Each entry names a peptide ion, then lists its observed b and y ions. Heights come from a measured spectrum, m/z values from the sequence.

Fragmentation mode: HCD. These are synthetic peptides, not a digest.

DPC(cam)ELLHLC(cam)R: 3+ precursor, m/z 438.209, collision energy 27
-----
> 175.1190 [3] = y1
> 213.0870 [11] = b2
> 293.1499 [38] = y4++
> 335.1496 [15] = y2
> 349.6920 [25] = y5++
> 373.1176 [5] = b3
> 406.2340 [20] = y6++
> 448.2337 [44] = y3
> 470.7553 [36] = y7++
> 502.1602 [3] = b4
> 550.7706 [100] = y8++
> 585.2926 [44] = y4
> 599.2970 [15] = y9++
> 615.2443 [3] = b5
> 698.3766 [18] = y5
> 728.3284 [3] = b6
> 811.4607 [11] = y6
> 940.5033 [3] = y7
-----

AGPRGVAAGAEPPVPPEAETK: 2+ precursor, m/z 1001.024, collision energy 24
-----
> 248.1605 [9] = y2
> 448.2402 [7] = y4
> 538.3096 [2] = b6
> 609.3467 [4] = b7
> 664.3595 [2] = b15++
> 674.3356 [3] = y6
> 680.3839 [4] = b8
> 771.3883 [100] = y7
> 808.4424 [4] = b10
> 812.9257 [2] = b18++
> 877.4470 [9] = b19++
> 927.9709 [9] = b20++
> 936.9943 [4] = y19++
> 937.4850 [83] = b11
> 967.5095 [1] = y9
> 1034.5377 [3] = b12
> 1064.5623 [62] = y10
> 1193.6049 [3] = y11
> 1230.6589 [97] = b14
> 1321.6635 [4] = y13
> 1327.7117 [2] = b15
> 1392.7006 [1] = y14
> 1463.7377 [3] = y15
> 1553.8070 [5] = b17
> 1624.8442 [3] = b18
> 1753.8867 [4] = b19
-----

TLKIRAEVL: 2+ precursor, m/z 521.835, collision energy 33
-----
> 132.1019 [15] = y1
> 215.1390 [17] = b2
> 231.1703 [7] = y2
> 406.7531 [17] = b7++
> 414.7687 [30] = y7++
> 456.2873 [10] = b8++
> 471.3108 [10] = y8++
> 587.3511 [15] = y5
> 612.4191 [2] = b5
> 683.4563 [1] = b6
> 700.4352 [52] = y6
> 812.4988 [23] = b7
> 828.5302 [100] = y7
> 911.5673 [10] = b8
> 941.6143 [4] = y8
-----

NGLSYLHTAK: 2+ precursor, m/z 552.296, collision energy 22
-----
> 147.1128 [4] = y1
> 172.0717 [23] = b2
> 218.1499 [4] = y2
> 285.1557 [47] = b3
> 319.1976 [9] = y3
> 372.1878 [8] = b4
> 410.2216 [5] = y7++
> 456.2565 [12] = y4
> 466.7636 [16] = y8++
> 495.2744 [19] = y9++
> 569.3406 [10] = y5
> 648.3351 [2] = b6
> 732.4039 [23] = y6
> 785.3940 [5] = b7
> 819.4359 [100] = y7
> 886.4418 [3] = b8
> 932.5200 [9] = y8
> 957.4789 [4] = b9
> 989.5414 [3] = y9
-----

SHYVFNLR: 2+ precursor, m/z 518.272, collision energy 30
-----
> 175.1190 [8] = y1
> 225.0982 [87] = b2
> 288.2030 [3] = y2
> 388.1616 [27] = b3
> 402.2459 [3] = y3
> 474.7561 [20] = y7++
> 487.2299 [4] = b4
> 549.3143 [16] = y4
> 648.3828 [39] = y5
> 811.4461 [100] = y6
-----

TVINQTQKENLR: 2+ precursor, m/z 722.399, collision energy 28
-----
> 175.1190 [8] = y1
> 201.1234 [38] = b2
> 288.2030 [3] = y2
> 314.2074 [9] = b3
> 402.2459 [10] = y3
> 428.2504 [5] = b4
> 508.7778 [5] = y8++
> 531.2885 [13] = y4
> 556.3090 [4] = b5
> 565.7993 [41] = y9++
> 622.3413 [100] = y10++
> 657.3566 [3] = b6
> 659.3835 [12] = y5
> 671.8755 [8] = y11++
> 785.4152 [1] = b7
> 787.4421 [14] = y6
> 888.4897 [30] = y7
> 1016.5483 [15] = y8
> 1042.5527 [3] = b9
> 1130.5913 [31] = y9
> 1156.5957 [1] = b10
> 1243.6753 [15] = y10
> 1269.6797 [1] = b11
-----

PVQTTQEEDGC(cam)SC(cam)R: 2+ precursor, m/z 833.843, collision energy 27
-----
> 175.1190 [8] = y1
> 197.1284 [46] = b2
> 325.1870 [95] = b3
> 335.1496 [8] = y2
> 422.1816 [17] = y3
> 426.2347 [30] = b4
> 527.2824 [17] = b5
> 570.7059 [1] = y9++
> 582.2123 [7] = y4
> 621.2297 [5] = y10++
> 639.2338 [61] = y5
> 655.3409 [16] = b6
> 671.7535 [2] = y11++
> 735.7828 [59] = y12++
> 754.2607 [39] = y6
> 784.3835 [13] = b7
> 785.3170 [15] = y13++
> 883.3033 [54] = y7
> 913.4261 [10] = b8
> 1012.3459 [73] = y8
> 1028.4531 [17] = b9
> 1140.4044 [60] = y9
> 1241.4521 [73] = y10
> 1245.5052 [3] = b11
> 1342.4998 [100] = y11
> 1470.5583 [53] = y12
> 1492.5679 [2] = b13
> 1569.6268 [7] = y13
-----

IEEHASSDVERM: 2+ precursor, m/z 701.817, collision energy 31
-----
> 150.0583 [2] = y1
> 243.1339 [22] = b2
> 306.1594 [9] = y2
> 372.1765 [6] = b3
> 435.2020 [6] = y3
> 509.2354 [29] = b4
> 516.2324 [90] = y9++
> 534.2704 [28] = y4
> 580.2725 [28] = b5
> 580.7537 [58] = y10++
> 627.2914 [12] = b11++
> 645.2750 [39] = y11++
> 649.2974 [10] = y5
> 667.3046 [7] = b6
> 736.3294 [23] = y6
> 754.3366 [1] = b7
> 823.3615 [83] = y7
> 869.3635 [9] = b8
> 894.3986 [100] = y8
> 968.4319 [2] = b9
> 1031.4575 [23] = y9
> 1097.4746 [2] = b10
> 1160.5001 [17] = y10
> 1289.5426 [4] = y11
-----

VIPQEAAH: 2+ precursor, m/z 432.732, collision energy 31
-----
> 156.0768 [46] = y1
> 213.1598 [16] = b2
> 227.1139 [14] = y2
> 298.1510 [17] = y3
> 326.6561 [100] = y6++
> 427.1936 [27] = y4
> 555.2521 [22] = y5
> 652.3049 [68] = y6
-----